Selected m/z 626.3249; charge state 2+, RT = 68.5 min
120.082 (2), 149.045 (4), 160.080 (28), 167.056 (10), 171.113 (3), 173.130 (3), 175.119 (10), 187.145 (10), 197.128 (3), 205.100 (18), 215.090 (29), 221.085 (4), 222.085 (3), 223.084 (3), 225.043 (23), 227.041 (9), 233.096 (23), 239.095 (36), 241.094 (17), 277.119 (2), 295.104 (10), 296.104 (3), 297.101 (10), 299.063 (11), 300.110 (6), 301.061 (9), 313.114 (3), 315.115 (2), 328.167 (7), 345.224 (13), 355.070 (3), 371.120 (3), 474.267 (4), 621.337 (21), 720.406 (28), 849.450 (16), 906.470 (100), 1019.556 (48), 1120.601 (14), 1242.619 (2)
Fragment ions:
175.119 y1 +R
345.224 y3 +GL
474.267 y4 +E
621.337 y5 +F
720.406 y6 +V
849.450 y7 +E
906.470 y8 +G
1019.556 y9 +I
1120.601 y10 +T
233.096 b2 +MT
328.167 b3-H2O
205.100 a2
171.113 internal IG
277.119 internal FE
120.082 immonium F
Peptide matches: {"MTIGEVFEGLR": "99%"}
Calculated mass: 1250.6329 Da
Bond coverage: 9 of 10
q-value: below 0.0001
Protein match: Hypothetical membrane protein (BruAb1_1197, Q57CU9)
Protein positions: 421-431
Species: Brucella abortus
Order not shown by the fragments: G9-L10

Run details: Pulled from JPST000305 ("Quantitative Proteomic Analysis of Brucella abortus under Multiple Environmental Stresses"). The specimen is from Brucella abortus. The proteins had been digested by trypsin. Instrument: Q Exactive.